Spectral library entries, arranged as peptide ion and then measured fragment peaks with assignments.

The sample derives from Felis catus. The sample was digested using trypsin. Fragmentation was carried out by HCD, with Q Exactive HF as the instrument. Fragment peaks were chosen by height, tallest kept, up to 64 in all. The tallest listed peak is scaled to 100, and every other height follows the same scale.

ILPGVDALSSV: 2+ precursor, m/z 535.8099
[
  84.045  2
  84.081  2
  86.097  100 imm. L/I
  102.055  2
  118.087  29 y1
  120.081  6
  129.066  3
  136.076  4
  141.102  1
  147.077  7 int. SS-CO
  147.112  2
  155.082  14 int. PG
  157.060  2 int. SS-H2O
  157.133  5 int. AL-CO
  159.077  2 int. DA-CO
  159.113  15
  171.148  2
  172.108  6
  173.128  4 int. LS-CO
  175.071  18 int. SS
  175.119  7
  185.128  5 int. AL
  187.071  4 int. DA
  187.107  8 y2-H2O
  197.128  2
  199.181  41 a2
  201.123  3 int. LS
  205.118  35 y2
  210.125  1
  211.143  2 int. LP
  226.156  8
  227.175  12 b2
  254.150  17 int. PGV
  256.129  9
  272.122  1 int. GVD
  274.140  3 y3-H2O
  279.158  1
  292.149  4 y3
  295.175  1
  299.062  2
  300.155  5 int. DAL
  311.663  5
  323.173  8
  341.145  3
  351.165  7
  367.236  1 int. LPGV
  369.177  28 int. PGVD
  387.187  2 int. DALS
  394.212  2
  412.219  4
  421.171  7
  422.202  4
  440.214  23 int. PGVDA
  454.230  2
  492.210  6
  525.304  13
  553.299  13 int. PGVDAL
  596.263  1
  622.318  4
  638.390  2 a7
  640.331  2
  645.356  3
  666.384  2 b7
  844.431  1 y9
]
ID confidence: probable

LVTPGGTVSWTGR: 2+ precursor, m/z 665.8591
[
  101.072  14
  102.055  9
  110.072  10
  120.081  14
  127.087  14 int. PG-CO
  129.103  27
  130.086  11
  136.076  30
  143.118  13
  147.113  16
  155.082  22 int. PG
  158.092  11 y1-NH3
  159.077  8 int. GT
  169.098  10 int. VS-H2O
  171.077  11
  171.113  25 int. TP-CO
  173.128  15 int. VT-CO
  175.119  41 y1
  181.097  11 int. TP-H2O
  185.165  100 a2
  186.124  21
  187.108  11 int. VS
  199.108  12 int. TP
  201.123  23 int. VT
  212.103  18 int. PGG
  213.160  78 b2
  214.119  21
  226.118  8
  228.135  9
  230.078  22
  232.140  9 y2
  238.119  10
  242.151  9
  243.134  15
  254.149  18
  284.161  18
  295.142  16
  303.179  11
  313.152  15 int. TPGG
  314.208  13 b3
  333.189  9 y3
  383.193  10
  394.211  8
  500.254  17 y10-H2O²⁺
  503.258  22
  509.260  45 y10²⁺
  519.269  14 y4
  559.785  8 y11²⁺
  606.300  47 y5
  689.322  21
  705.367  19 y6
  788.390  16
  806.422  12 y7
  815.339  9
  859.429  15
  860.419  13
  863.437  25 y8
  902.459  8
  920.459  64 y9
  930.461  18
  1000.454  10
  1001.442  19
  1017.512  91 y10
  1118.557  20 y11
]
ID confidence: secure

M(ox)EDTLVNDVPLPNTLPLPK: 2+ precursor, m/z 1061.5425
[
  147.113  37 y1
  155.081  22
  167.082  27
  168.066  63
  169.097  50
  169.133  34
  170.045  37
  173.057  12
  175.119  37
  181.097  12
  183.149  34
  185.092  43
  185.129  24
  186.076  31
  187.072  28
  190.082  26
  195.113  12
  197.128  37
  199.108  22
  204.087  90
  211.144  37
  212.054  44
  213.087  29 b2-CH4SO
  215.139  26
  218.151  12
  226.119  52
  226.155  23 y2-H2O
  227.103  26
  229.117  19
  230.070  39
  230.114  25
  233.131  14
  238.119  13
  240.134  24
  241.081  12
  244.094  26
  244.166  96 y2
  256.129  14
  261.125  24
  266.150  32
  277.085  56 b2
  280.167  12
  295.140  26 int. PNT-H2O
  311.171  24
  313.151  23 int. PNT
  392.111  37 b3
  409.174  13
  426.190  40
  444.215  19
  454.303  81 y4
  475.150  30 b4-H2O
  493.159  48 b4
  523.291  12 int. PLPNT
  539.278  26
  588.233  26 b5-H2O
  606.241  13 b5
  618.355  23
  636.373  25 int. PLPNTL
  698.332  13
  879.536  54 y8
  1043.542  14
  1089.670  100 y10
  1417.800  25 y13
  1759.830  23
]
ID confidence: probable

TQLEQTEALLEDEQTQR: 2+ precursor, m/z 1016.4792
[
  155.082  16
  173.129  7
  175.119  26 y1
  185.092  8
  186.124  10
  193.097  7
  194.082  11
  195.076  7
  197.129  8
  199.108  7
  200.104  9
  200.139  8
  201.087  10
  201.123  7
  211.108  29
  212.103  9 b2-H2O
  212.140  8
  213.087  24 b2-NH3
  226.119  11
  227.103  15
  228.135  81
  230.114  48 b2
  244.130  7
  255.145  23
  268.165  11
  272.173  26
  284.124  13
  296.124  30
  299.172  24
  314.135  27
  315.133  9
  326.178  7
  343.203  15 b3
  367.196  8
  371.191  7 int. QLE
  395.194  10
  413.212  10
  430.156  9
  510.268  10
  527.295  61
  640.379  100
  661.326  16 y5
  755.407  18
  776.355  13 y6
  884.445  8
  905.395  14 y7
  941.471  26
  952.559  10
  1018.480  23 y8
  1028.502  44
  1046.466  8
  1131.562  19 y9
  1191.565  21
  1202.601  20 y10
  1248.588  80
  1272.586  8
  1331.646  14 y11
  1361.671  35
  1432.694  17 y12
  1543.737  8 y13-NH3
  1560.749  9 y13
  1689.797  8 y14
  1773.887  8
  1774.870  9
]
ID confidence: probable

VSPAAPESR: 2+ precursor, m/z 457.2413
[
  69.799  6
  70.066  100 imm. P
  72.082  45 imm. V
  84.081  56
  86.097  42
  106.991  6
  110.072  34
  114.400  5
  129.102  25
  134.484  5
  139.956  6
  141.103  42
  159.113  23 a2
  167.251  5
  169.097  41 b2-H2O
  175.119  24 y1
  187.107  9 b2
  208.482  30
  240.133  35 int. PAA
  262.151  27 y2
  303.371  11
  364.189  35 y7²⁺
  488.248  41 y4
  559.196  7
  559.277  41 y5
  630.323  36 y6
  645.458  6
  727.377  21 y7
]
ID confidence: secure